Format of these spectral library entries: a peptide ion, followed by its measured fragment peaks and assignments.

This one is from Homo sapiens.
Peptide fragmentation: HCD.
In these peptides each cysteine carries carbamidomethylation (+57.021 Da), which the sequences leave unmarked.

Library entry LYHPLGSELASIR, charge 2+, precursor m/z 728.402
110.072	36	imm. H
110.079	1	?
129.103	1	?
136.076	22	imm. Y
136.086	1	?
138.066	2	?
141.103	1	?
147.113	1	?
159.077	3	internal-AS
171.113	1	internal-LG
175.119	5	y1
183.150	3	?
191.106	4	?
219.101	19	?
233.129	2	?
235.119	9	internal-HP
238.119	3	?
249.160	3	a2
251.103	3	?
253.119	5	?
256.130	1	?
261.123	2	?
301.130	6	internal-YH
319.174	1	?
326.147	3	?
327.149	3	?
329.127	3	?
330.192	5	?
336.159	1	?
337.190	2	?
340.152	1	?
354.170	2	?
370.225	5	?
375.236	1	y3
376.151	8	?
382.166	5	?
396.203	17	b3-H2O
411.187	1	?
414.214	55	b3
447.224	1	?
448.226	3	?
454.205	1	?
471.212	8	?
475.220	3	?
477.226	4	?
479.225	1	?
480.218	3	?
490.217	1	?
521.799	8	y10^2
559.357	4	y5
579.140	1	?
579.279	1	?
581.324	17	y11-H2O^2
590.329	17	y11^2
608.319	4	?
671.862	1	y12^2
694.316	2	?
695.321	3	?
710.176	1	?
719.367	2	?
749.390	6	?
775.428	1	y7
790.407	4	?
832.453	17	y8
861.446	11	?
880.432	1	?
945.542	12	y9
960.512	2	?
984.442	1	?
1024.581	3	y10-H2O
1025.582	3	y10-H2O 13C
1042.591	100	y10
1047.546	3	?
1179.648	3	y11
1180.646	4	y11 13C
1215.654	2	?
Reliability: 99%

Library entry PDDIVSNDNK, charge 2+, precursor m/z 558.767
122.886	2	?
129.103	24	y1-H2O
143.689	2	?
147.114	4	y1
182.306	3	?
185.094	28	a2
199.059	3	?
202.086	3	internal-SN
213.089	34	b2
213.995	5	?
226.120	5	?
229.117	4	?
232.064	22	?
244.132	7	y2-NH3
255.021	5	?
261.157	37	y2
284.012	34	?
308.974	6	?
313.028	23	?
315.040	5	?
328.117	100	b3
395.196	16	?
407.838	6	?
413.209	38	a4
413.255	5	?
441.201	42	b4
454.984	9	?
490.231	6	y4
497.001	9	?
512.280	6	a5
540.271	10	b5
551.248	4	?
577.265	72	y5
676.333	81	y6
719.656	5	?
789.414	7	y7
856.379	5	b8
904.445	49	y8
1019.470	49	y9
Reliability: 99%

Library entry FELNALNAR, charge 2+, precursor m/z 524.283
120.080	100	imm. F
126.973	1	?
129.102	3	?
131.049	2	?
143.118	3	?
147.112	2	?
149.517	2	?
153.068	2	?
158.093	4	y1-NH3
161.775	2	?
165.787	2	?
171.481	2	?
175.119	12	y1
182.756	2	?
183.113	3	?
186.091	5	?
190.782	1	?
197.129	4	?
197.876	2	?
200.139	2	internal-LN-CO
203.878	1	?
204.093	2	?
204.102	2	?
210.919	1	?
211.108	3	?
215.139	7	?
216.019	2	?
218.258	2	?
222.910	1	?
228.134	7	internal-LN
230.122	1	?
231.113	2	?
234.139	2	?
234.169	2	?
236.388	2	?
246.156	9	y2
249.123	71	a2
250.163	2	?
277.118	51	b2
299.171	11	internal-LNA
325.686	2	?
328.482	2	?
339.167	4	?
343.172	9	y3-NH3
360.199	17	y3
367.235	4	?
383.473	2	?
410.202	2	?
413.213	2	internal-NALN
414.790	2	?
456.257	3	y4-NH3
459.223	2	?
473.282	25	y4
482.713	2	?
484.252	2	?
495.224	2	?
497.448	2	?
544.320	27	y5
555.817	2	?
563.870	2	?
603.527	2	?
624.309	3	?
625.679	2	?
640.351	2	?
641.337	10	y6-NH3
652.136	2	?
658.362	65	y6
658.414	2	?
662.561	2	?
669.333	4	?
698.799	2	?
754.417	7	y7-NH3
771.445	80	y7
782.416	2	?
814.102	2	?
882.479	5	y8-H2O
883.465	5	y8-NH3
900.488	22	y8
911.453	4	?
Reliability: 99%

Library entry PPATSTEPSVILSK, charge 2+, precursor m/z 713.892
126.055	6	?
129.102	37	y1-H2O
130.086	20	y1-NH3
136.075	3	?
141.102	12	internal-PA-CO
147.112	42	y1
167.081	3	internal-PS-H2O
167.117	3	a2
169.097	19	internal-PA
169.108	2	?
171.113	3	?
173.092	2	internal-AT
173.128	2	internal-LS-CO
175.118	5	?
183.148	3	?
185.091	2	internal-PS
187.143	12	?
195.112	11	b2
201.122	5	internal-LS
209.388	2	?
215.138	2	?
216.134	22	y2-H2O
227.176	3	internal-IL
234.144	98	y2
242.112	3	?
242.150	2	?
244.093	3	?
244.125	3	?
266.150	21	b3
270.143	10	internal-PAT
284.160	4	internal-PSV
310.174	5	?
319.792	2	?
329.216	3	y3-H2O
329.587	2	?
339.202	3	a4
347.186	3	?
347.228	65	y3
349.187	3	b4-H2O
357.176	2	internal-PATS
367.197	16	b4
397.244	5	internal-PSVI
425.702	5	?
432.255	3	?
434.709	4	?
454.228	10	b5
460.308	28	y4
472.262	3	?
475.233	35	?
484.236	11	?
510.334	3	?
520.784	37	?
537.261	4	b6-H2O
540.781	19	?
555.274	5	b6
570.266	3	?
585.260	15	?
587.264	9	internal-PATSTE
618.320	5	?
633.289	5	?
634.288	5	?
640.832	4	?
647.863	5	?
648.302	3	?
656.360	19	y13-H2O^2
665.365	54	y13^2
666.294	4	?
684.317	60	b7
686.307	6	?
695.886	4	?
696.379	3	?
704.886	39	p-H2O^2
743.462	50	y7
747.345	4	?
815.407	4	?
835.397	3	?
850.392	29	b9-H2O
852.404	10	?
861.420	5	?
868.403	26	b9
872.501	11	y8
939.468	18	?
943.502	11	?
949.453	19	b10-H2O
967.472	100	b10
973.555	18	y9
1004.419	4	?
1040.561	16	?
1052.557	4	a11
1060.583	23	y10
1062.533	13	b11-H2O
1080.554	92	b11
1089.525	4	?
1161.631	33	y11
1165.642	4	a12
1193.631	27	b12
1232.664	19	y12
1280.665	5	b13
1298.693	3	?
1329.723	15	y13
Reliability: 99%

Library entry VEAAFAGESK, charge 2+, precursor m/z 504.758
120.082	9	imm. F
129.103	6	y1-H2O
130.087	1	y1-NH3
136.077	4	?
147.114	3	y1
167.057	4	?
169.098	3	?
175.120	2	?
183.115	5	?
185.166	5	?
186.125	26	?
191.120	1	internal-AF-CO
201.125	62	a2
214.121	21	?
216.124	7	?
219.115	3	internal-AF
227.105	1	?
229.120	57	b2
232.063	1	?
234.147	12	y2
254.117	1	internal-EAA-H2O
258.111	1	internal-AGE
272.126	1	internal-EAA
290.152	4	internal-AAF
299.064	5	?
300.064	5	?
300.124	1	?
300.158	14	b3
301.062	2	?
327.207	3	?
328.209	4	?
329.151	1	?
339.171	2	?
339.671	5	?
343.201	1	a4
345.143	1	internal-AGES
345.181	1	y3-H2O
359.032	2	?
363.193	2	y3
371.195	3	b4
373.193	2	?
388.196	4	?
396.716	1	?
397.220	1	?
401.182	2	?
402.200	1	y4-H2O
405.181	1	internal-FAGE
415.044	1	?
416.041	1	?
419.000	3	?
420.213	15	y4
451.239	1	?
452.241	1	?
455.688	2	?
473.245	2	y5-H2O
491.251	20	y5
516.292	3	?
520.279	2	?
547.254	4	?
563.247	1	?
581.279	1	?
583.280	1	?
620.297	1	?
634.284	1	?
638.321	28	y6
645.333	1	?
662.325	1	?
674.325	1	?
676.330	4	?
677.335	14	?
678.337	31	?
679.340	41	?
709.357	27	y7
709.481	1	?
762.385	4	y8-H2O
775.391	1	?
780.396	100	y8
791.421	6	?
792.425	9	?
793.427	15	?
888.386	1	?
891.423	6	y9-H2O
902.482	1	?
909.438	20	y9
984.475	1	?
Reliability: 99%